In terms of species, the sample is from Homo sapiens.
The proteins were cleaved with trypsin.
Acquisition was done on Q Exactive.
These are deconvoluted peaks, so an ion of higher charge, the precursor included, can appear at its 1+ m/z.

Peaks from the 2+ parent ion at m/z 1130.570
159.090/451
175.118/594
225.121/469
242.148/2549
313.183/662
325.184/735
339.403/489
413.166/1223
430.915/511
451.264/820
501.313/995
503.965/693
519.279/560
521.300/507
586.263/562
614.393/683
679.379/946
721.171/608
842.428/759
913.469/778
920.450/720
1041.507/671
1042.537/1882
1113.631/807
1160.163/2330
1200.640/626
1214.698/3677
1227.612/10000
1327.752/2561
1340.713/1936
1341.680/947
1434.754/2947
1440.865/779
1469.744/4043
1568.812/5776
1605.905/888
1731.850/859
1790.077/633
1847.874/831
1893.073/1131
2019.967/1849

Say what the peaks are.
1227.612 (y9), 1568.812 (y12), 1469.744 (y11), 242.148 (b2), 1340.713 (y10), 679.379 (y5), 1731.850 (y13), 451.264 (y3), 913.469 (y7), 842.428 (y6), 920.450 (b8), 313.183 (b3), 175.118 (y1), 225.121 (b2-NH3), 159.090 (imm. W)

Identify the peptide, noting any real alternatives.
IQATDYVEIWQAYLDYLR
Confidence: 99%

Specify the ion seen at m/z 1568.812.
m/z 1568.812 represents y12, namely the last 12 residues (VEIWQAYLDYLR), charge 1+.

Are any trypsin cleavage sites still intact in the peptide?
There are none.

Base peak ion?
The peak at m/z 1227.612 belongs to y9, i.e. the last 9 residues (WQAYLDYLR), charge 1+.